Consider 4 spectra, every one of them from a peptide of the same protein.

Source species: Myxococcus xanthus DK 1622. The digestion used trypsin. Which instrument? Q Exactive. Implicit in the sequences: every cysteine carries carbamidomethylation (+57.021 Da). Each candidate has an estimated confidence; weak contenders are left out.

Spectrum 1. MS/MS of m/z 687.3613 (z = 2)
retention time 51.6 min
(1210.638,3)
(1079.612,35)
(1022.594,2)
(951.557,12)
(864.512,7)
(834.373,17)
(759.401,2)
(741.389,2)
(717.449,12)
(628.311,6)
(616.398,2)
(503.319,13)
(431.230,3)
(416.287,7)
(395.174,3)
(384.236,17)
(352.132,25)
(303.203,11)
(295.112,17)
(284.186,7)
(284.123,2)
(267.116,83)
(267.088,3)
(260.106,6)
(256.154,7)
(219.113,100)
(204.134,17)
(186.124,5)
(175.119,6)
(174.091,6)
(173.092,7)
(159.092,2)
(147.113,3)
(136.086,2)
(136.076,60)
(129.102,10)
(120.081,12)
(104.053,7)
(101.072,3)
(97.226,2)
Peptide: YMGASFTLSLVGK [99%]
Fragment matches: 147.113 (y1); 204.134 (y2); 303.203 (y3); 416.287 (y4); 503.319 (y5); 616.398 (y6); 717.449 (y7); 864.512 (y8); 951.557 (y9); 1022.594 (y10); 1079.612 (y11); 1210.638 (y12); 295.112 (b2); 352.132 (b3); 129.102 (y1-H2O); 186.124 (y2-H2O); 267.116 (a2); 260.106 (int MGA); 104.053 (immonium M); 120.081 (immonium F); 136.076 (immonium Y)

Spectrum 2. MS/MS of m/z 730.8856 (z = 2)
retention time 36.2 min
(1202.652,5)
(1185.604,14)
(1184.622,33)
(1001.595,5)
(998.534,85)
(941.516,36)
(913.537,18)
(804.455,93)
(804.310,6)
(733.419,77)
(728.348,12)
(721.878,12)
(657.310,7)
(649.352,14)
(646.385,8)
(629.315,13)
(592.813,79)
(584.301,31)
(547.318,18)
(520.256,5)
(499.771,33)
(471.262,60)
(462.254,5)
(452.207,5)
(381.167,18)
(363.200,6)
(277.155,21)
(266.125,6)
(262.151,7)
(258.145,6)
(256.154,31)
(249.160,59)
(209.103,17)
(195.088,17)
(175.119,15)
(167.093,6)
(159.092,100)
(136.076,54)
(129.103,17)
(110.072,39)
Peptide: YLWGHASVALTSR [99%]
Fragment matches: 175.119 (y1); 262.151 (y2); 363.200 (y3); 547.318 (y5); 646.385 (y6); 733.419 (y7); 804.455 (y8); 941.516 (y9); 471.262 (y9 2+); 998.534 (y10); 499.771 (y10 2+); 1184.622 (y11); 592.813 (y11 2+); 649.352 (y12 2+); 277.155 (b2); 520.256 (b4); 657.310 (b5); 728.348 (b6); 462.254 (y9-H2O 2+); 584.301 (y11-NH3 2+); 249.160 (a2); 629.315 (a5); 721.878 (p-H2O 2+); 167.093 (int GH-CO); 195.088 (int GH); 209.103 (int HA); 258.145 (int ASV); 266.125 (int GHA); 381.167 (int WGH); 110.072 (immonium H); 136.076 (immonium Y); 159.092 (immonium W)

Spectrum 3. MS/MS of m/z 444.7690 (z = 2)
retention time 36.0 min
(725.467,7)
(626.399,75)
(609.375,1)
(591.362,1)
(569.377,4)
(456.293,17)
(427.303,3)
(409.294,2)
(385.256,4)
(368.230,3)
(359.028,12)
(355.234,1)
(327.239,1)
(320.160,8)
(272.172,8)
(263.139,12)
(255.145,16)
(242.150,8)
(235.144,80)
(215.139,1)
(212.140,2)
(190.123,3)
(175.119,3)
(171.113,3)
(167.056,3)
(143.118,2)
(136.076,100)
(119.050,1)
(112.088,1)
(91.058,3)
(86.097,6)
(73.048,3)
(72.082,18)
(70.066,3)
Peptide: YVGLALPR [99%]
Fragment matches: 175.119 (y1); 272.172 (y2); 385.256 (y3); 456.293 (y4); 569.377 (y5); 626.399 (y6); 725.467 (y7); 263.139 (b2); 320.160 (b3); 255.145 (y2-NH3); 368.230 (y3-NH3); 609.375 (y6-NH3); 235.144 (a2); 143.118 (int GL-CO); 171.113 (int GL); 242.150 (int GLA); 355.234 (int GLAL); 70.066 (immonium P); 72.082 (immonium V); 86.097 (immonium L/I); 112.088 (immonium R-NH3); 136.076 (immonium Y)

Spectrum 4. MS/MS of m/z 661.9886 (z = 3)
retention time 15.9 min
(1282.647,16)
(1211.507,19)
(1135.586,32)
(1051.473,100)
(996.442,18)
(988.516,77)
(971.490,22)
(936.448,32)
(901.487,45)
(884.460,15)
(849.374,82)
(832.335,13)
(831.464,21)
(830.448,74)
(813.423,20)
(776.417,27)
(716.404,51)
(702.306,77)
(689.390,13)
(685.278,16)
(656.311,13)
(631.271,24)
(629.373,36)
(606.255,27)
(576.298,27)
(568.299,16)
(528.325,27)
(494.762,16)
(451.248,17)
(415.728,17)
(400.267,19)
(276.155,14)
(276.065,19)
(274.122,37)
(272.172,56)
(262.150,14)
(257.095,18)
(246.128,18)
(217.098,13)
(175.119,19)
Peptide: KDSDNAAFFSANSTQKPR [99%]
Fragment matches: 175.119 (y1); 272.172 (y2); 400.267 (y3); 528.325 (y4); 629.373 (y5); 716.404 (y6); 830.448 (y7); 415.728 (y7 2+); 901.487 (y8); 451.248 (y8 2+); 988.516 (y9); 494.762 (y9 2+); 1135.586 (y10); 568.299 (y10 2+); 1282.647 (y11); 631.271 (b6); 702.306 (b7); 849.374 (b8); 996.442 (b9); 813.423 (y7-NH3); 884.460 (y8-NH3); 971.490 (y9-NH3); 685.278 (b7-NH3); 656.311 (p-NH3 3+)
Probable second peptide in the scan: LCDCSINSVEK (2+, m/z 662.80): 274.122 (b2); 276.155 (y2); 576.298 (y5); 776.417 (y7); 936.448 (y8); 1051.473 (y9); 1211.507 (y10)

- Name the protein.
  Type VI secretion protein (MXAN_4808, Q1D304).

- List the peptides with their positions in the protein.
  YVGLALPR (237-244), YLWGHASVALTSR (274-286), KDSDNAAFFSANSTQKPR (353-370), YMGASFTLSLVGK (478-490).

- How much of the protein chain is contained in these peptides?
  52 of 494 residues (11%).